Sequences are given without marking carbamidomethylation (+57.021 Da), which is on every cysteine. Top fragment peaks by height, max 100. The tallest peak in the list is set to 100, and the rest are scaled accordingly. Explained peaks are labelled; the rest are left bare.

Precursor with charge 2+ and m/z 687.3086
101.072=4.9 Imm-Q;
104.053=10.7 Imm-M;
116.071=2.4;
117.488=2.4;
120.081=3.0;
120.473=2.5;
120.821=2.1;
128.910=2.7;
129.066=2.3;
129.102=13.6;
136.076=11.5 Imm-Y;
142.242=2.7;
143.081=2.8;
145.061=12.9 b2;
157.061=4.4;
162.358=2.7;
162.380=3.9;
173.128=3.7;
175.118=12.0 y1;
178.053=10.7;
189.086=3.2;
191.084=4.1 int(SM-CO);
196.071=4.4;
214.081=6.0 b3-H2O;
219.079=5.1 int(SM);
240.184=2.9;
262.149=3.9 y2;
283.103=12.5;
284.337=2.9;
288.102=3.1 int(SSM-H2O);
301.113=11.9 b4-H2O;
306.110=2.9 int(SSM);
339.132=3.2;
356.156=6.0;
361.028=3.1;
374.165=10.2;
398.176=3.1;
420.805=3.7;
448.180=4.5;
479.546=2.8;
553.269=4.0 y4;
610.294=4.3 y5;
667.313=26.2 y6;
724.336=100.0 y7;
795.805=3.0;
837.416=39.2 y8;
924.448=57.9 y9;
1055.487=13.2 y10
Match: GSSSMSLGGGYQSR, 0.99
Mods: none; Calculated monoisotopic mass: 1372.6041 Da; Explained intensity: 72%; Observed mass: 1372.603 Da; Order not fixed by the main ion series: G1-S2, Y11-Q12

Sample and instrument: The biological material was derived from Salmo salar. Recorded for this sample: material: skin mucus; time: 7 weeks of feeding. Proteolysis was carried out with trypsin. Acquisition: HCD on Q Exactive.